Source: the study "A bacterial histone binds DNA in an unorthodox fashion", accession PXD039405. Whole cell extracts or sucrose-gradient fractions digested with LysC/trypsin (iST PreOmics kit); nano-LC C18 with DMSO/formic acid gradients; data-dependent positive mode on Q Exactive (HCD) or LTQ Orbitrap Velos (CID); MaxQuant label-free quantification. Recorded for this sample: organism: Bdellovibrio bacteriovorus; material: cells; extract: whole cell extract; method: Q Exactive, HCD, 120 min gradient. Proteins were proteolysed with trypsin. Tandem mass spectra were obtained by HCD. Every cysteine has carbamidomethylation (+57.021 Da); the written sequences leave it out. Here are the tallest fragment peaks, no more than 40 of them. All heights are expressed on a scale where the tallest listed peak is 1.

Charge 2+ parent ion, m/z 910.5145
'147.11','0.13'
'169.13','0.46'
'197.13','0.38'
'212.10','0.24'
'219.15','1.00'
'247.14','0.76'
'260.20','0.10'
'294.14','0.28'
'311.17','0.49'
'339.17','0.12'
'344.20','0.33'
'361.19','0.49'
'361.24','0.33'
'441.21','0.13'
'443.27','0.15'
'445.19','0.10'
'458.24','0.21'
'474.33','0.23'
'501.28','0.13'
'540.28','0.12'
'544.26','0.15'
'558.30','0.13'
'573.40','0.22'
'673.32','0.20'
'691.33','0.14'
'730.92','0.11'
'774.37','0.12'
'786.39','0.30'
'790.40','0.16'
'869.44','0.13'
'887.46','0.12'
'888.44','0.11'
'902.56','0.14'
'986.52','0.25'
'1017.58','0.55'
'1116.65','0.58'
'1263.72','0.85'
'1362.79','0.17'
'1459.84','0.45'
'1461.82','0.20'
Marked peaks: 147.11 is y1 +K; 260.20 is y2 +I; 361.24 is y3 +T; 474.33 is y4 +I; 573.40 is y5 +V; 902.56 is y8 +DTI; 1017.58 is y9 +D; 1116.65 is y10 +V; 1263.72 is y11 +F; 1362.79 is y12 +V; 1459.84 is y13 +P; 247.14 is b2 +FV; 361.19 is b3 +N; 458.24 is b4 +P; 443.27 is y8-NH3 2+; 441.21 is b4-NH3; 540.28 is b5-NH3; 219.15 is a2; 169.13 is PV-CO internal; 197.13 is PV internal; 212.10 is NP internal; 311.17 is VNP internal; 344.20 is PVF internal; 445.19 is DDTI internal; 673.32 is PVFVDD internal
Call: FVNPVFVDDTIVITIK
Estimated confidence: 0.99
Elemental formula: C87H138N18O24
Precursor mass error: +0.7 ppm
Matched intensity: 78%
Organism: Bdellovibrio bacteriovorus
Stretches of unproven order: F1-V2, D9-I11